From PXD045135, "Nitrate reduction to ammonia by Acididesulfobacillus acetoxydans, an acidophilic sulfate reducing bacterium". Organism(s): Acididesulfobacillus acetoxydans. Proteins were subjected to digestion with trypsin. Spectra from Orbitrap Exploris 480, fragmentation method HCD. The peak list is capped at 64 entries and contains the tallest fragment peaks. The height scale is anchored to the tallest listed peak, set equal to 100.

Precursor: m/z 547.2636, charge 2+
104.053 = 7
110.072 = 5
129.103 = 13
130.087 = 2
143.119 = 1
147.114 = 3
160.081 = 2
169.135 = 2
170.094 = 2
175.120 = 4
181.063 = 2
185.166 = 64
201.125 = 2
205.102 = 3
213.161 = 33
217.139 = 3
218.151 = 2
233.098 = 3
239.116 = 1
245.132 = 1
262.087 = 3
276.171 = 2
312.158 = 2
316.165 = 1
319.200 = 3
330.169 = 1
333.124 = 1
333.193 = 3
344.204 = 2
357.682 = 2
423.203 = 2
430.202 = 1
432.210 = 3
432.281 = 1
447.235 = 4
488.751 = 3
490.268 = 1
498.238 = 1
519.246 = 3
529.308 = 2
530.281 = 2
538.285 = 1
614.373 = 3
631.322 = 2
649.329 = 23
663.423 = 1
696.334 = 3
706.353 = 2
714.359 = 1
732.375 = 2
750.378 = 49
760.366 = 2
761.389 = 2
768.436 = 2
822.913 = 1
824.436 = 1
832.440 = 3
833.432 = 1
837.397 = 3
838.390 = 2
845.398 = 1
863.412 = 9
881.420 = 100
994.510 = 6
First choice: NM[Oxidation]AM[Oxidation]GPALTR
Probability correct: 90%
Runners-up: n/a
Mods: oxidation on M2 and oxidation on M4
Molecular formula: C43H76N14O15S2
Monoisotopic mass: 1092.5056 Da
Protein's organism: Acididesulfobacillus acetoxydans
Annotation:
104.053 = 7 immonium M
110.072 = 5 unassigned
129.103 = 13 unassigned
130.087 = 2 unassigned
143.119 = 1 unassigned
147.114 = 3 unassigned
160.081 = 2 unassigned
169.135 = 2 unassigned
170.094 = 2 unassigned
175.120 = 4 y1
181.063 = 2 unassigned
185.166 = 64 unassigned
201.125 = 2 unassigned
205.102 = 3 unassigned
213.161 = 33 unassigned
217.139 = 3 unassigned
218.151 = 2 unassigned
233.098 = 3 unassigned
239.116 = 1 unassigned
245.132 = 1 unassigned
262.087 = 3 b2
276.171 = 2 y2
312.158 = 2 unassigned
316.165 = 1 unassigned
319.200 = 3 unassigned
330.169 = 1 unassigned
333.124 = 1 b3
333.193 = 3 unassigned
344.204 = 2 unassigned
357.682 = 2 unassigned
423.203 = 2 unassigned
430.202 = 1 unassigned
432.210 = 3 unassigned
432.281 = 1 unassigned
447.235 = 4 unassigned
488.751 = 3 unassigned
490.268 = 1 unassigned
498.238 = 1 unassigned
519.246 = 3 unassigned
529.308 = 2 unassigned
530.281 = 2 unassigned
538.285 = 1 unassigned
614.373 = 3 y6
631.322 = 2 unassigned
649.329 = 23 unassigned
663.423 = 1 unassigned
696.334 = 3 unassigned
706.353 = 2 unassigned
714.359 = 1 unassigned
732.375 = 2 unassigned
750.378 = 49 unassigned
760.366 = 2 unassigned
761.389 = 2 y7
768.436 = 2 y8-CH4SO
822.913 = 1 unassigned
824.436 = 1 unassigned
832.440 = 3 y8
833.432 = 1 unassigned
837.397 = 3 unassigned
838.390 = 2 unassigned
845.398 = 1 unassigned
863.412 = 9 unassigned
881.420 = 100 unassigned
994.510 = 6 unassigned
Further peaks fit a co-eluting peptide: VIMTTTNGTR (2+), giving 213.161: b2; 333.193: y3; 344.204: b3; 447.235: y4; 649.329: y6; 750.378: y7; 881.420: y8; 994.510: y9